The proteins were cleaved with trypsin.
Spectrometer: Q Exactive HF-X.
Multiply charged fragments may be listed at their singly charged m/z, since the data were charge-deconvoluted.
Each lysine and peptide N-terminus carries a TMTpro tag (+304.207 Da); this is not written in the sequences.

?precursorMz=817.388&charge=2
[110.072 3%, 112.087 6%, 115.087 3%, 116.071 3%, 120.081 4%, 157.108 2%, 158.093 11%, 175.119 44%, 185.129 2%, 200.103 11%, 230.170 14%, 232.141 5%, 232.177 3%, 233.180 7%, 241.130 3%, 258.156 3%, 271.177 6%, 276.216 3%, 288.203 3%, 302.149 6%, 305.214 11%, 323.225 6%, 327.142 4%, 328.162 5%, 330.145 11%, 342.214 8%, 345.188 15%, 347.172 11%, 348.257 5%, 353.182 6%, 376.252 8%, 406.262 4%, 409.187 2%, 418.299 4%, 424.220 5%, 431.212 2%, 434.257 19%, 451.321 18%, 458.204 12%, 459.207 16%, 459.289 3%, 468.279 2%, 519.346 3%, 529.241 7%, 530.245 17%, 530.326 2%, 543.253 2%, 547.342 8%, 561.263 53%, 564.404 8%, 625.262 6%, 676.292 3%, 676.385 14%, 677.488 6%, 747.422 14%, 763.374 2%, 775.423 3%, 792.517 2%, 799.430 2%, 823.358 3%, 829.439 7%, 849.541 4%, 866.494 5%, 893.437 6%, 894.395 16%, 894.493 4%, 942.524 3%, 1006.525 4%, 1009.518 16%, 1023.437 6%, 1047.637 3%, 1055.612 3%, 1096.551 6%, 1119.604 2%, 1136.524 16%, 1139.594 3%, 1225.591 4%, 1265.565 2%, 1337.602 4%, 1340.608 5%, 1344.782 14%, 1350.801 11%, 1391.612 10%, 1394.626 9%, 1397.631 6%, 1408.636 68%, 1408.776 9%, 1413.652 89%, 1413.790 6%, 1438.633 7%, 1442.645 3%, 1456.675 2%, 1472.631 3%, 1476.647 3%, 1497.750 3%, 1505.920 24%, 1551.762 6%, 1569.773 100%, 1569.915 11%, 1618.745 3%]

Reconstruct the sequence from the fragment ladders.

For precursor m/z 817.388 and charge 2+: neutral mass 1632.761 Da.

y series, C-terminal end first, starting from the mass of water plus a proton (19.018):
y1 175.119: +156.101 = R
y3 409.187: +234.068 = a gap consistent with C + M, or M(+15.99) + S
y5 625.262: +216.075 = a gap consistent with C + L/I, or D + T, or E + S
Going from the last y ion to the whole peptide (MH+): 1008.51 = an unresolved gap

b ladder as read from the N-terminus, with a proton (1.007) as the base:
b1 434.257: +433.250 = E with the terminal +304.21
b2 547.342: +113.085 = L/I
b3 676.385: +129.043 = E
b4 747.422: +71.037 = A
b5 894.493: +147.071 = F
b6 1009.518: +115.025 = D
b7 1096.551: +87.033 = S
b8 1225.591: +129.040 = E
What remains between the final b ion and the whole peptide (MH+, less water)? 390.17 = an unresolved gap

What the steps support is ELEAFDSE(234.068 Da)R; they leave the rest open. L stands for leucine or isoleucine, which have the same mass.

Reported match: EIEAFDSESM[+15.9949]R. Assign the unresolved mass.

234.068 Da is SM[+15.9949], whose residues add up to 234.067.
Calculated mass 1632.763 Da; observed 1632.761 Da.

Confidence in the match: high
Fragment annotation:
- 175.119: y1
- 409.187: y3
- 625.262: y5
- 434.257: b1
- 547.342: b2
- 676.385: b3
- 747.422: b4
- 894.493: b5
- 1009.518: b6
- 1096.551: b7
- 1225.591: b8
- 157.108: y1-H2O
- 158.093: y1-NH3
- 258.156: y2-CH4SO
- 345.188: y3-CH4SO
- 561.263: y5-CH4SO
- 676.292: y6-CH4SO
- 823.358: y7-CH4SO
- 894.395: y8-CH4SO
- 1023.437: y9-CH4SO
- 1136.524: y10-CH4SO
- 406.262: a1
- 519.346: a2
- 866.494: a5
- 112.087: R-NH3 immonium
- 120.081: F immonium
- 305.214: whole tag